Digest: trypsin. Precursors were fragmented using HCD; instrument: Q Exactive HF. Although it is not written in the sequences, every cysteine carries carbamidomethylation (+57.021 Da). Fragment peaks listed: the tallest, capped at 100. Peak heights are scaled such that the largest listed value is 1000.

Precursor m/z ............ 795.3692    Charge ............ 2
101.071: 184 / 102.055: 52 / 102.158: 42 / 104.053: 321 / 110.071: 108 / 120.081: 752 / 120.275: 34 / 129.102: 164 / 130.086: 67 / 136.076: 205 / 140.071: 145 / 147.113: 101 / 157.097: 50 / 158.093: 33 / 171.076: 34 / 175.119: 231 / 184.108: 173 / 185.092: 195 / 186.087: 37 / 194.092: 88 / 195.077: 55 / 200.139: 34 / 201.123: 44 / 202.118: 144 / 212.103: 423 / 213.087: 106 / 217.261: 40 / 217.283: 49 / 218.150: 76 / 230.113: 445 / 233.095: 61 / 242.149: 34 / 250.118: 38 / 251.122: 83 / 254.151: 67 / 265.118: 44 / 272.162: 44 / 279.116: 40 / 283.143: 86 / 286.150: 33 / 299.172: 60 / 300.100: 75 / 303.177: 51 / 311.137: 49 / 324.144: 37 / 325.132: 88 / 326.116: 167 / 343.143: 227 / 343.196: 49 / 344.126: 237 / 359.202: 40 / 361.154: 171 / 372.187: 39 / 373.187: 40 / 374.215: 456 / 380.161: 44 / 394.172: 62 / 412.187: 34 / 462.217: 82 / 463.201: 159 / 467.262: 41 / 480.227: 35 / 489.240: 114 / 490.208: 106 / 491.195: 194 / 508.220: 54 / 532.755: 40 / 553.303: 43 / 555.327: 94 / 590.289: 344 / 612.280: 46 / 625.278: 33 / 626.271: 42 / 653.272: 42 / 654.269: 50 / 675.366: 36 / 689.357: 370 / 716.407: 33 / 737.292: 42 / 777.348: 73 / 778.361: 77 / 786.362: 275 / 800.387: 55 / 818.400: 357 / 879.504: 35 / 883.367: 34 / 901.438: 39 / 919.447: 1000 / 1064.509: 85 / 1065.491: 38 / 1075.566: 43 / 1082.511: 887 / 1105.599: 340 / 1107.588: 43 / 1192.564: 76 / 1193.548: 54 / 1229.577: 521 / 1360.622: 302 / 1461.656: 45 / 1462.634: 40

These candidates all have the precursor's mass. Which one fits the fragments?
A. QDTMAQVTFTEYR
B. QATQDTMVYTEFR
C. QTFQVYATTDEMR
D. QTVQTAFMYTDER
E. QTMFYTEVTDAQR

Choice E, QTMFYTEVTDAQR. Per candidate, the matched b and y ions number 2 for A, 2 for B, 5 for C, 4 for D and 15 for E.

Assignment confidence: 0.99
Marked peaks: 919.447 = y8 | 1082.511 = y9 | 120.081 = imm. F | 1229.577 = y10 | 374.215 = y3 | 230.113 = b2 | 212.103 = b2-H2O | 689.357 = y6 | 818.400 = y7 | 590.289 = y5 | 104.053 = imm. M | 1360.622 = y11 | 786.362 = parent-H2O^2 | 344.126 = b3-NH3 | 175.119 = y1 | 343.143 = b3-H2O | 136.076 = imm. Y | 491.195 = b4-NH3 | 101.071 = a1 | 361.154 = b3 | 202.118 = a2 | 489.240 = y4 | 490.208 = b4-H2O | 213.087 = b2-NH3 | 283.143 = FY-CO internal | 1064.509 = y9-H2O | 251.122 = MF-CO internal | 233.095 = TM internal | 800.387 = y7-H2O | 508.220 = b4 | 102.055 = imm. E | 303.177 = y2 | 311.137 = FY internal | 1461.656 = y12 | 201.123 = VT internal | 380.161 = TMF internal | 265.118 = YT internal | 653.272 = b5-H2O | 279.116 = MF internal | 532.755 = y9-H2O^2 | 901.438 = y8-H2O | 1065.491 = y9-NH3 | 480.227 = a4 | 412.187 = FYT internal | 883.367 = b7-H2O | 158.093 = y1-NH3 | 286.150 = y2-NH3